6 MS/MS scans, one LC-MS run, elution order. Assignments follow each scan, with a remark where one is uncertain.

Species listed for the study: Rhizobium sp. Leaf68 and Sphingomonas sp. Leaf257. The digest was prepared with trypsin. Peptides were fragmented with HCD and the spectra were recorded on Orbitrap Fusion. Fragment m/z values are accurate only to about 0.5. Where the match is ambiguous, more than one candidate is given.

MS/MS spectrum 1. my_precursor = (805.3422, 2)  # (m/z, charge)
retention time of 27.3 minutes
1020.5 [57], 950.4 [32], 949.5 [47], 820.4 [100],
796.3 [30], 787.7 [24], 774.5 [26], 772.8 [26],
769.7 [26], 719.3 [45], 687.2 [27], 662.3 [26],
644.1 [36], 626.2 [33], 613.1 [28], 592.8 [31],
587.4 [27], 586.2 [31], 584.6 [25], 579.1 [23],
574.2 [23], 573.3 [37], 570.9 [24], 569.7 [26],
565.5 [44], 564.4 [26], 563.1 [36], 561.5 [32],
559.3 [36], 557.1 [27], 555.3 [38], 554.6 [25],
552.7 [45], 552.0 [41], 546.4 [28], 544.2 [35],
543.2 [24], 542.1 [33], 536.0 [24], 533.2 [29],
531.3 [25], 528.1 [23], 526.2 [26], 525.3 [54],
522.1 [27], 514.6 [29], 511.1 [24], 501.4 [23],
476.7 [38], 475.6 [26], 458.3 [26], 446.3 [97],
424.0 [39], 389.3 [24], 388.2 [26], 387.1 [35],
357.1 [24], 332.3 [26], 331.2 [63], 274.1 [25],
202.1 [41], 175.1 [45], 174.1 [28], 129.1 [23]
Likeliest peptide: NSDGSEAETC[+57.0215]LN[+0.9840]GVR, probability 95%
Chemical formula: C61H100N20O29S | Calculated mass: 1608.6686 Da | Mass error: +0.8 ppm | Order not fixed by the main ion series: N1-S2, D3-E6
Fragment matches:
1020.5 [57] [y9], 950.4 [32] [y8 isotope], 949.5 [47] [y8], 820.4 [100] [y7],
796.3 [30] [precursor-H2O 2+], 787.7 [24] [none], 774.5 [26] [none], 772.8 [26] [none],
769.7 [26] [none], 719.3 [45] [y6], 687.2 [27] [none], 662.3 [26] [none],
644.1 [36] [none], 626.2 [33] [none], 613.1 [28] [none], 592.8 [31] [none],
587.4 [27] [none], 586.2 [31] [none], 584.6 [25] [none], 579.1 [23] [none],
574.2 [23] [none], 573.3 [37] [none], 570.9 [24] [none], 569.7 [26] [none],
565.5 [44] [none], 564.4 [26] [none], 563.1 [36] [none], 561.5 [32] [none],
559.3 [36] [y5], 557.1 [27] [none], 555.3 [38] [none], 554.6 [25] [none],
552.7 [45] [none], 552.0 [41] [none], 546.4 [28] [none], 544.2 [35] [none],
543.2 [24] [none], 542.1 [33] [none], 536.0 [24] [none], 533.2 [29] [none],
531.3 [25] [none], 528.1 [23] [none], 526.2 [26] [none], 525.3 [54] [none],
522.1 [27] [none], 514.6 [29] [none], 511.1 [24] [none], 501.4 [23] [none],
476.7 [38] [none], 475.6 [26] [none], 458.3 [26] [none], 446.3 [97] [y4],
424.0 [39] [none], 389.3 [24] [none], 388.2 [26] [none], 387.1 [35] [none],
357.1 [24] [b4-NH3], 332.3 [26] [none], 331.2 [63] [y3], 274.1 [25] [y2],
202.1 [41] [b2], 175.1 [45] [y1], 174.1 [28] [a2], 129.1 [23] [none]

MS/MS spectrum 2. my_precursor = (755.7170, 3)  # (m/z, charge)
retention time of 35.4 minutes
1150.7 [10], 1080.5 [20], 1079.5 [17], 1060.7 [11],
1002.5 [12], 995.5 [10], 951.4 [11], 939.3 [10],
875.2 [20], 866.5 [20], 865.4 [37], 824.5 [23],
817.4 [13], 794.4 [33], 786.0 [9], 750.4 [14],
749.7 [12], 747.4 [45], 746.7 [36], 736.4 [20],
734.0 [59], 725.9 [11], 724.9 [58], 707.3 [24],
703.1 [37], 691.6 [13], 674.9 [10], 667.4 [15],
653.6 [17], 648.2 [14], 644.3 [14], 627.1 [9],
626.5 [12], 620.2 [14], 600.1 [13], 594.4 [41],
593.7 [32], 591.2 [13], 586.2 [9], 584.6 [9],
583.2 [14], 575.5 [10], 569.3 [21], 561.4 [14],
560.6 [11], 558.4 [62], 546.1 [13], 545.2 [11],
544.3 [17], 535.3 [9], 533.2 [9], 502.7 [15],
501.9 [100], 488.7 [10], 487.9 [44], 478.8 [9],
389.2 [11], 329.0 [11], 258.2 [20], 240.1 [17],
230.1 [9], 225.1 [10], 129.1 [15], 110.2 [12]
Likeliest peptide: GRHD[+14.0157]AQDAHLAFDGAATKIEK, probability 40% / GR[+14.0157]HDAQDAHLAFDGAATKIEK, probability 30% / GRHDAQD[+14.0157]AHLAFDGAATKIEK, probability 15%
The peaks do not settle the modification site.
Fragment matches under the best match:
1150.7 [10] [y11], 1080.5 [20] [none], 1079.5 [17] [y10], 1060.7 [11] [none],
1002.5 [12] [b9], 995.5 [10] [b19 2+], 951.4 [11] [none], 939.3 [10] [b18 2+],
875.2 [20] [b17 2+], 866.5 [20] [b8 isotope], 865.4 [37] [b8], 824.5 [23] [b16 2+],
817.4 [13] [y8], 794.4 [33] [b7], 786.0 [9] [none], 750.4 [14] [none],
749.7 [12] [none], 747.4 [45] [none], 746.7 [36] [none], 736.4 [20] [y14 2+],
734.0 [59] [none], 725.9 [11] [none], 724.9 [58] [b13 2+], 707.3 [24] [b20 3+],
703.1 [37] [none], 691.6 [13] [none], 674.9 [10] [none], 667.4 [15] [b12 2+],
653.6 [17] [none], 648.2 [14] [none], 644.3 [14] [none], 627.1 [9] [none],
626.5 [12] [none], 620.2 [14] [none], 600.1 [13] [none], 594.4 [41] [none],
593.7 [32] [b11 2+], 591.2 [13] [none], 586.2 [9] [none], 584.6 [9] [none],
583.2 [14] [none], 575.5 [10] [none], 569.3 [21] [none], 561.4 [14] [none],
560.6 [11] [none], 558.4 [62] [b10 2+], 546.1 [13] [none], 545.2 [11] [none],
544.3 [17] [none], 535.3 [9] [none], 533.2 [9] [b5-H2O], 502.7 [15] [none],
501.9 [100] [b9 2+], 488.7 [10] [none], 487.9 [44] [none], 478.8 [9] [none],
389.2 [11] [y3], 329.0 [11] [none], 258.2 [20] [y2-H2O], 240.1 [17] [none],
230.1 [9] [none], 225.1 [10] [none], 129.1 [15] [y1-H2O], 110.2 [12] [imm H]

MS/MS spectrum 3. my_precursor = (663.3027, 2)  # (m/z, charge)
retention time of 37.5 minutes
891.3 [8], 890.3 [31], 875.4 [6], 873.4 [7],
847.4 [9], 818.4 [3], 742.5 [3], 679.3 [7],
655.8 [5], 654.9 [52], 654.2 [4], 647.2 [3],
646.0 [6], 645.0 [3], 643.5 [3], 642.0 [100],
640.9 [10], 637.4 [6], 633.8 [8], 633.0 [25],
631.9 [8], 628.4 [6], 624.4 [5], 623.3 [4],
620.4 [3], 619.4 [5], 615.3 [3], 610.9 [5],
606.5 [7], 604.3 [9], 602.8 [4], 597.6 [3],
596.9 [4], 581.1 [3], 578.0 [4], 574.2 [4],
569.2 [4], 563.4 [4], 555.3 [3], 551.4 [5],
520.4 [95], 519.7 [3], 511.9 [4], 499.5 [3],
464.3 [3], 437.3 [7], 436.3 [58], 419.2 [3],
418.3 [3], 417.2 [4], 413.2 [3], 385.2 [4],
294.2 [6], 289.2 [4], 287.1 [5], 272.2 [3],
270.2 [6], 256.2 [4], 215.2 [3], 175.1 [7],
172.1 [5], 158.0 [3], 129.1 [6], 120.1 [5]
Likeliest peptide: [+43.0058]-QDFGRQDFGGR, probability 85%
Chemical formula: C55H80N20O19 | Calculated mass: 1324.5909 Da | Mass error: -0.0 ppm | Order not fixed by the main ion series: F3-R5
Fragment matches:
891.3 [8] [b7 isotope], 890.3 [31] [b7], 875.4 [6] [y8-NH3], 873.4 [7] [b7-NH3],
847.4 [9] [none], 818.4 [3] [y7-NH3], 742.5 [3] [none], 679.3 [7] [y6],
655.8 [5] [none], 654.9 [52] [none], 654.2 [4] [none], 647.2 [3] [none],
646.0 [6] [none], 645.0 [3] [none], 643.5 [3] [none], 642.0 [100] [none],
640.9 [10] [none], 637.4 [6] [none], 633.8 [8] [none], 633.0 [25] [none],
631.9 [8] [none], 628.4 [6] [none], 624.4 [5] [none], 623.3 [4] [none],
620.4 [3] [none], 619.4 [5] [none], 615.3 [3] [none], 610.9 [5] [none],
606.5 [7] [none], 604.3 [9] [none], 602.8 [4] [none], 597.6 [3] [none],
596.9 [4] [none], 581.1 [3] [none], 578.0 [4] [none], 574.2 [4] [none],
569.2 [4] [none], 563.4 [4] [none], 555.3 [3] [none], 551.4 [5] [y5],
520.4 [95] [y9 2+], 519.7 [3] [none], 511.9 [4] [none], 499.5 [3] [none],
464.3 [3] [none], 437.3 [7] [y4 isotope], 436.3 [58] [y4], 419.2 [3] [y4-NH3],
418.3 [3] [none], 417.2 [4] [b3-NH3], 413.2 [3] [none], 385.2 [4] [none],
294.2 [6] [none], 289.2 [4] [y3], 287.1 [5] [b2], 272.2 [3] [y3-NH3],
270.2 [6] [b2-NH3], 256.2 [4] [none], 215.2 [3] [none], 175.1 [7] [y1],
172.1 [5] [b1], 158.0 [3] [none], 129.1 [6] [none], 120.1 [5] [imm F]

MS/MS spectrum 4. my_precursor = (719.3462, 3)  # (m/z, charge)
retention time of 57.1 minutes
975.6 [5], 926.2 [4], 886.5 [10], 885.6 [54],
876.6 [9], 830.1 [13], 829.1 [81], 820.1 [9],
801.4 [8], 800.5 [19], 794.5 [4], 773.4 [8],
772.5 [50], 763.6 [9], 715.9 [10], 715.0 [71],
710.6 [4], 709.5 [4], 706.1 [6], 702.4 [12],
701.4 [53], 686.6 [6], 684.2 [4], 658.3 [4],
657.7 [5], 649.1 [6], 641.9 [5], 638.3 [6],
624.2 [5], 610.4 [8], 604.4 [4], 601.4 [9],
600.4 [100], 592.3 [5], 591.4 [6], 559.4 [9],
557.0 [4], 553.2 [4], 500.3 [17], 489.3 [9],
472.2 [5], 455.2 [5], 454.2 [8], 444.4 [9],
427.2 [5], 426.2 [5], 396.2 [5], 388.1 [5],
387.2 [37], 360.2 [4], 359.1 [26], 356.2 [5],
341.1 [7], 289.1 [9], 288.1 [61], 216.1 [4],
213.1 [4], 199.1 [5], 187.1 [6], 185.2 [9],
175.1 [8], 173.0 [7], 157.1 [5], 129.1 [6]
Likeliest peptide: DGDVIIDGGN[+0.9840]SFYKDDIRR, probability 95%
Chemical formula: C92H142N26O34 | Calculated mass: 2155.0182 Da | Mass error: -0.7 ppm | Order not fixed by the main ion series: D1-G2, G8-N10, S11-D15, I17-R18
Fragment matches:
975.6 [5] [none], 926.2 [4] [none], 886.5 [10] [none], 885.6 [54] [y15 2+],
876.6 [9] [y15-H2O 2+], 830.1 [13] [none], 829.1 [81] [y14 2+], 820.1 [9] [y14-H2O 2+],
801.4 [8] [none], 800.5 [19] [none], 794.5 [4] [none], 773.4 [8] [none],
772.5 [50] [y13 2+], 763.6 [9] [y13-H2O 2+], 715.9 [10] [none], 715.0 [71] [y12 2+],
710.6 [4] [none], 709.5 [4] [none], 706.1 [6] [none], 702.4 [12] [none],
701.4 [53] [none], 686.6 [6] [none], 684.2 [4] [none], 658.3 [4] [none],
657.7 [5] [none], 649.1 [6] [none], 641.9 [5] [none], 638.3 [6] [none],
624.2 [5] [none], 610.4 [8] [none], 604.4 [4] [none], 601.4 [9] [none],
600.4 [100] [y9 2+], 592.3 [5] [none], 591.4 [6] [none], 559.4 [9] [y4],
557.0 [4] [none], 553.2 [4] [none], 500.3 [17] [b5], 489.3 [9] [none],
472.2 [5] [a5], 455.2 [5] [none], 454.2 [8] [none], 444.4 [9] [y3],
427.2 [5] [none], 426.2 [5] [none], 396.2 [5] [none], 388.1 [5] [b4 isotope],
387.2 [37] [b4], 360.2 [4] [none], 359.1 [26] [a4], 356.2 [5] [none],
341.1 [7] [none], 289.1 [9] [none], 288.1 [61] [b3], 216.1 [4] [none],
213.1 [4] [none], 199.1 [5] [none], 187.1 [6] [none], 185.2 [9] [none],
175.1 [8] [y1], 173.0 [7] [b2], 157.1 [5] [y1-H2O], 129.1 [6] [none]

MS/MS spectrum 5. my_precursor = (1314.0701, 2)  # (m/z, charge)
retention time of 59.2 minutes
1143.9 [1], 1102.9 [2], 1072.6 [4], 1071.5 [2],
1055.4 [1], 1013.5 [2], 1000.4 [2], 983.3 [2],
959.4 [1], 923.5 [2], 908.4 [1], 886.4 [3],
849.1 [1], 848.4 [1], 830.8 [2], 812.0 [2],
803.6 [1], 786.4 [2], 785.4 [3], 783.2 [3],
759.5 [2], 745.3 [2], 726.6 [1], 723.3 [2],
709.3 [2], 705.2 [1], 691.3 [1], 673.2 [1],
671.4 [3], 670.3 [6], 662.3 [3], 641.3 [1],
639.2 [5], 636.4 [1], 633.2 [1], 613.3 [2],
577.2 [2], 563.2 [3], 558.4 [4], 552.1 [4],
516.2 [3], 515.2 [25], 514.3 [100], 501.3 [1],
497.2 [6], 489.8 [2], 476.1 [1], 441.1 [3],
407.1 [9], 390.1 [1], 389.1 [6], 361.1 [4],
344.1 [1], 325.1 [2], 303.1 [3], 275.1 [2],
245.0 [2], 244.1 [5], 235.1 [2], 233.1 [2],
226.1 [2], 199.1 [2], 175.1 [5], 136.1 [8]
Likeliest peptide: ENYYSSFTSAQDYGQTN[+0.9840]GVPNQR, probability 85%
Chemical formula: C112H159N31O43 | Calculated mass: 2626.1208 Da | Mass error: +1.8 ppm | Order not fixed by the main ion series: E1-N2, Y4-Y13, G14-Q15, P20-N21
Fragment matches:
1143.9 [1] [none], 1102.9 [2] [none], 1072.6 [4] [none], 1071.5 [2] [y10],
1055.4 [1] [none], 1013.5 [2] [none], 1000.4 [2] [none], 983.3 [2] [none],
959.4 [1] [none], 923.5 [2] [none], 908.4 [1] [none], 886.4 [3] [y8],
849.1 [1] [none], 848.4 [1] [none], 830.8 [2] [none], 812.0 [2] [none],
803.6 [1] [none], 786.4 [2] [none], 785.4 [3] [y7], 783.2 [3] [none],
759.5 [2] [none], 745.3 [2] [none], 726.6 [1] [none], 723.3 [2] [none],
709.3 [2] [none], 705.2 [1] [none], 691.3 [1] [none], 673.2 [1] [none],
671.4 [3] [none], 670.3 [6] [y6], 662.3 [3] [none], 641.3 [1] [none],
639.2 [5] [b5-H2O], 636.4 [1] [none], 633.2 [1] [none], 613.3 [2] [y5],
577.2 [2] [none], 563.2 [3] [none], 558.4 [4] [none], 552.1 [4] [b4-H2O],
516.2 [3] [none], 515.2 [25] [y4 isotope], 514.3 [100] [y4], 501.3 [1] [none],
497.2 [6] [y4-NH3], 489.8 [2] [none], 476.1 [1] [none], 441.1 [3] [none],
407.1 [9] [b3], 390.1 [1] [none], 389.1 [6] [b3-H2O], 361.1 [4] [none],
344.1 [1] [none], 325.1 [2] [none], 303.1 [3] [y2], 275.1 [2] [none],
245.0 [2] [none], 244.1 [5] [b2], 235.1 [2] [none], 233.1 [2] [none],
226.1 [2] [b2-H2O], 199.1 [2] [none], 175.1 [5] [y1], 136.1 [8] [imm Y]

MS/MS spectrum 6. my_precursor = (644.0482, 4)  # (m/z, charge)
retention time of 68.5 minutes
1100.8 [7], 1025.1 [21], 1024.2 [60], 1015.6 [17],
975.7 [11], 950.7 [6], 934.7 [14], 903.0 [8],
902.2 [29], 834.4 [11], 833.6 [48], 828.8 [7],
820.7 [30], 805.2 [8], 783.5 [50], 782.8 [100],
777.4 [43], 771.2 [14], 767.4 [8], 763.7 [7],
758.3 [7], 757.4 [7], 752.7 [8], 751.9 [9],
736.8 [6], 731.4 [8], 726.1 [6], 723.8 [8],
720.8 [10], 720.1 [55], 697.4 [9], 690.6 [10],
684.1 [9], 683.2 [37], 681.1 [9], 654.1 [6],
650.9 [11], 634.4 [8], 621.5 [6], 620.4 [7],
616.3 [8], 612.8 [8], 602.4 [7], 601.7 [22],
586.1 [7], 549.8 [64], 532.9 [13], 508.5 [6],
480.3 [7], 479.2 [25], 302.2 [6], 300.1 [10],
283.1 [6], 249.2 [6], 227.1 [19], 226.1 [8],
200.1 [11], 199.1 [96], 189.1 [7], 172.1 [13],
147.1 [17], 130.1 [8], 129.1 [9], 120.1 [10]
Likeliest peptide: LIGNQPFHGFTFDGQRYDC[+57.0215]GDK at M+1, probability 98%
Chemical formula: C114H162N32O35S | Calculated mass: 2571.1601 Da | Order not fixed by the main ion series: G3-Q5, T11-D13, G14-D18, C19-G20
Fragment matches:
1100.8 [7] [none], 1025.1 [21] [none], 1024.2 [60] [y17 2+], 1015.6 [17] [none],
975.7 [11] [y16 2+], 950.7 [6] [none], 934.7 [14] [none], 903.0 [8] [none],
902.2 [29] [y15 2+], 834.4 [11] [none], 833.6 [48] [y14 2+], 828.8 [7] [none],
820.7 [30] [y21 3+], 805.2 [8] [y13 2+], 783.5 [50] [none], 782.8 [100] [y20 3+],
777.4 [43] [none], 771.2 [14] [b20 3+], 767.4 [8] [none], 763.7 [7] [none],
758.3 [7] [none], 757.4 [7] [none], 752.7 [8] [none], 751.9 [9] [none],
736.8 [6] [none], 731.4 [8] [y12 2+], 726.1 [6] [none], 723.8 [8] [none],
720.8 [10] [none], 720.1 [55] [none], 697.4 [9] [none], 690.6 [10] [none],
684.1 [9] [none], 683.2 [37] [y17 3+], 681.1 [9] [none], 654.1 [6] [none],
650.9 [11] [y16 3+], 634.4 [8] [none], 621.5 [6] [none], 620.4 [7] [none],
616.3 [8] [none], 612.8 [8] [none], 602.4 [7] [none], 601.7 [22] [y15 3+],
586.1 [7] [none], 549.8 [64] [y9 2+], 532.9 [13] [none], 508.5 [6] [none],
480.3 [7] [y4 isotope], 479.2 [25] [y4], 302.2 [6] [y3-NH3], 300.1 [10] [none],
283.1 [6] [none], 249.2 [6] [none], 227.1 [19] [b2], 226.1 [8] [none],
200.1 [11] [none], 199.1 [96] [a2], 189.1 [7] [none], 172.1 [13] [none],
147.1 [17] [y1], 130.1 [8] [none], 129.1 [9] [y1-H2O], 120.1 [10] [imm F]